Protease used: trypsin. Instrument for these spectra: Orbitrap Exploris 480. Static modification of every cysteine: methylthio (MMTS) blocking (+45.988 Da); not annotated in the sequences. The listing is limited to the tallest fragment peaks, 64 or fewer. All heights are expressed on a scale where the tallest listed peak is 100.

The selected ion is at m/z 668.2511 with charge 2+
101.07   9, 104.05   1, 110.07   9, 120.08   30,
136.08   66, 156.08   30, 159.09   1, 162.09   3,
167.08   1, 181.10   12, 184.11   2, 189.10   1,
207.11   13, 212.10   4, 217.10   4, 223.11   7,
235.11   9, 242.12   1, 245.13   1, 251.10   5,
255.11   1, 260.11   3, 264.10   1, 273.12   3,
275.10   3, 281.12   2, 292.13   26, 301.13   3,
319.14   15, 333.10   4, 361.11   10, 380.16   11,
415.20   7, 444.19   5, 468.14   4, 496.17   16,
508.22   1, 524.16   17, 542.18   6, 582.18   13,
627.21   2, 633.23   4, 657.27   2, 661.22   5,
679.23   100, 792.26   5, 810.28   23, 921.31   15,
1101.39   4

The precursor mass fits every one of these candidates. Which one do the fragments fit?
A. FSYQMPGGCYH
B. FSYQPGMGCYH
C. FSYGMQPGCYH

A, i.e. FSYQMPGGCYH. The counts of b and y ions that match are 9 for A, 6 for B and 5 for C.

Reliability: 0.99
Interpreted peaks: 101.07 [imm Q] | 104.05 [imm M] | 110.07 [imm H] | 120.08 [imm F] | 136.08 [imm Y] | 156.08 [y1] | 207.11 [a2] | 212.10 [int. PGG] | 217.10 [b2-H2O] | 223.11 [int. SY-CO] | 235.11 [b2] | 251.10 [int. SY] | 260.11 [int. QM] | 292.13 [int. YQ] | 301.13 [y2-H2O] | 319.14 [y2] | 380.16 [b3-H2O] | 468.14 [y3] | 508.22 [b4-H2O] | 524.16 [int. PGGCY] | 582.18 [y5] | 657.27 [b5] | 679.23 [y6] | 810.28 [y7] | 921.31 [y8-NH3] | 1101.39 [y9]